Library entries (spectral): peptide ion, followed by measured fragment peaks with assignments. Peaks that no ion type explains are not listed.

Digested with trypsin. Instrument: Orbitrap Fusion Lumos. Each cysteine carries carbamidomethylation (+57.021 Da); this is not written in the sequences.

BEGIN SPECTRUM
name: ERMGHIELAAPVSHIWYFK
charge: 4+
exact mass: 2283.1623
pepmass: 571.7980
ProductMz	RA	Annotation
1318.697	5	y11
1176.623	34	y9
1108.559	19	b10
1079.570	6	y8
1037.523	5	b9
980.501	29	y7
893.469	14	y6
853.400	10	b7
821.433	6	b15++
780.916	14	y13++
772.413	7	y13-H2O++ isotope
771.911	6	y13-H2O++
764.889	5	b14++
756.410	29	y5
724.358	7	b6
716.395	19	y12++
696.361	12	b13++
687.856	7	b13-H2O++ isotope
687.356	7	b13-H2O++
659.853	15	y11++
643.326	37	y4
624.334	23	y10++
611.274	100	b5
603.310	11	b11++
588.815	55	y9++
567.798	16	p-NH3++++ isotope
567.547	18	p-NH3++++
567.297	13	p-H2O++++
554.784	66	b10++
547.958	14	b15+++
519.265	52	b9++
510.262	21	b14+++
490.755	13	y7++
483.746	41	b8++
457.246	13	y3
447.238	14	y6++
427.204	66	b7++
362.683	22	b6++
314.172	10	internal ELA
306.140	39	b5++
296.161	6	internal ELA-H2O
294.182	22	y2
284.161	12	internal PVS
243.135	13	internal IE
215.140	13	internal IE-CO
197.129	7	internal PV
185.129	7	internal LA
169.134	8	internal PV-CO
END SPECTRUM
Estimated probability: 0.98

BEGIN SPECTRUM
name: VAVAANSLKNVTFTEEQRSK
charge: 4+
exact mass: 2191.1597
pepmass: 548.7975
ProductMz	RA	Annotation
1125.556	13	y9
1024.508	23	y8
962.003	45	y17++
926.484	40	y16++
917.962	19	y16-NH3++
890.965	32	y15++
877.439	36	y7
833.944	27	y14++
790.427	13	y13++
776.391	28	y6
733.886	16	y12++
698.373	46	y19+++
674.694	100	y18+++
647.349	20	y5
641.671	75	y17+++
617.992	33	y16+++
518.306	11	y4
439.225	11	y7++
242.151	16	internal AVA
171.113	79	b2
END SPECTRUM
Estimated probability: 0.99

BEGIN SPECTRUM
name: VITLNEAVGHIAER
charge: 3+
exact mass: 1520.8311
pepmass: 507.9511
ProductMz	RA	Annotation
1095.557	27	y10
981.515	19	y9
852.471	30	y8
781.434	31	y7
682.365	59	y6
655.349	48	y12++
646.841	12	y12-NH3++
646.343	5	y12-H2O++
625.343	9	y5
604.825	16	y11++
548.283	29	y10++
491.260	7	y9++
488.284	8	y4
426.739	8	y8++
391.221	7	y7++
375.200	12	y3
341.686	7	y6++
329.183	6	internal TLN
322.188	11	internal HIA
315.131	12	internal NEA
314.209	7	b3
296.198	5	b3-H2O
251.151	41	internal HI
244.093	13	internal NE
223.156	12	internal HI-CO
215.140	14	internal IT
213.160	32	b2
197.129	7	internal IT-H2O
187.145	40	internal IT-CO
185.165	100	a2
175.119	12	y1
END SPECTRUM
Estimated probability: 0.99